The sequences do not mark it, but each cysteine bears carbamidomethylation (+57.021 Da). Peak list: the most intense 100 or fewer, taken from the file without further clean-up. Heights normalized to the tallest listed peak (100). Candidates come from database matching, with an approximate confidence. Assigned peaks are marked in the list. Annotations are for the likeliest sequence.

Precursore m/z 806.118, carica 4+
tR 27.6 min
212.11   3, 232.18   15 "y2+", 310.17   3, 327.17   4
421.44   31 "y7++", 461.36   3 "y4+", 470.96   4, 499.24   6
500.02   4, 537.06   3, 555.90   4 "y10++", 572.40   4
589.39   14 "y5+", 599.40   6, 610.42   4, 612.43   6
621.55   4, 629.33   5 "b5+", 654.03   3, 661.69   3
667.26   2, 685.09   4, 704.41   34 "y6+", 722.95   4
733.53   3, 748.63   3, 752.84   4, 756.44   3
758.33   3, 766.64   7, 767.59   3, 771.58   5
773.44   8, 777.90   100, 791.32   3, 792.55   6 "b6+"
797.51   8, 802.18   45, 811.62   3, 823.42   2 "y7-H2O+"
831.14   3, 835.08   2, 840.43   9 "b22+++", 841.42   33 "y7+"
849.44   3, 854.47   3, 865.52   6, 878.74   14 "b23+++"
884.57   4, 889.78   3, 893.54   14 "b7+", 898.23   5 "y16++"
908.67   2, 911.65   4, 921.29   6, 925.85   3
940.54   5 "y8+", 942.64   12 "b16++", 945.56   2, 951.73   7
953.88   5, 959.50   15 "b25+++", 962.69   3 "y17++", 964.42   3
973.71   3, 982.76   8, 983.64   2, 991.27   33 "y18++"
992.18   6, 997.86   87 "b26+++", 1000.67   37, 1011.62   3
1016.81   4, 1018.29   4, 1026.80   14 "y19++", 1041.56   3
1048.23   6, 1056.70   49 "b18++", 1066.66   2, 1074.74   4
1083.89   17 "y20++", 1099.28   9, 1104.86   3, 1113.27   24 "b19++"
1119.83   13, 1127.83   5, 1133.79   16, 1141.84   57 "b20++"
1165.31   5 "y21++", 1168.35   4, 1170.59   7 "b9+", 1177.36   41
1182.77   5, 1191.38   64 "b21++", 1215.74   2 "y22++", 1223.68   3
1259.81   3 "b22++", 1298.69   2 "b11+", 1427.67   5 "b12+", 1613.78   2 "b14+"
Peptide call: DVREEYTYNAGEGERNDLIGVHDQNDGR (secure, 99%)
Modified residues: none
Formula: C132H201N43O52
Monoisotopic mass: 3220.4406 Da
Bond coverage: 19 of 27
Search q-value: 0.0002
Observed mass: 3220.443 Da
Order not fixed by the main ion series: D1-E5, G13-E14, R15-N16, D17-L18, G27-R28

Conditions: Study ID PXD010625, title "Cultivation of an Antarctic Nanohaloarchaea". Sample conditions: run type: fraction series; organism: Candidatus Nanohaloarchaeum antarcticus with Halorubrum lacusprofundi (enrichment co-culture); material: cells (whole cell protein extract); extract: SDS-PAGE gel slice, in-gel trypsin digest; fraction: gel slice 52-95 kDa. Cleavage enzyme: trypsin. Source instrument: Orbitrap Fusion Lumos. Expect fragment mass errors of up to 0.5 m/z.